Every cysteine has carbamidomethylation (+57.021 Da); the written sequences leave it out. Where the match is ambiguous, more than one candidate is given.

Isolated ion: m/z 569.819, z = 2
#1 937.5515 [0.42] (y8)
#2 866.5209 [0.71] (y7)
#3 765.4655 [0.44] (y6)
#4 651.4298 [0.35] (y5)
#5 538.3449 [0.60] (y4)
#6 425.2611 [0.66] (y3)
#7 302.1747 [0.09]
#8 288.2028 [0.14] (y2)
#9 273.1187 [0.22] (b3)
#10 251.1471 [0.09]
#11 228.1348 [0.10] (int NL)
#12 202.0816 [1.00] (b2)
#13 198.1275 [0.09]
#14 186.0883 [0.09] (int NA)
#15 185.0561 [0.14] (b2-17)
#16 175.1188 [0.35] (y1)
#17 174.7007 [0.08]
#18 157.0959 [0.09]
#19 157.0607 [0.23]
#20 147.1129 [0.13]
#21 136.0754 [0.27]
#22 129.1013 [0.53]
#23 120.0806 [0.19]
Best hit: SNATNLIHIR [99%]
Molecular formula: C48H83N17O15
Bond coverage: 8 of 9
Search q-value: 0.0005
Order not fixed by the main ion series: S1-N2

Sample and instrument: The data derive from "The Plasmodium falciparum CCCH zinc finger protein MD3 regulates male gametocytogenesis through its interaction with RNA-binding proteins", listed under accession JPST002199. The study asks how the CCCH zinc finger protein MD3 controls male gametocyte development in Plasmodium falciparum. Proximity labelling (BioID) of MD3 in gametocytes, followed by mass spectrometry of the biotinylated proteins, was used to map its interaction network. Conditions of this sample: organism: Plasmodium falciparum. Proteolysis: trypsin. Frag. method: HCD.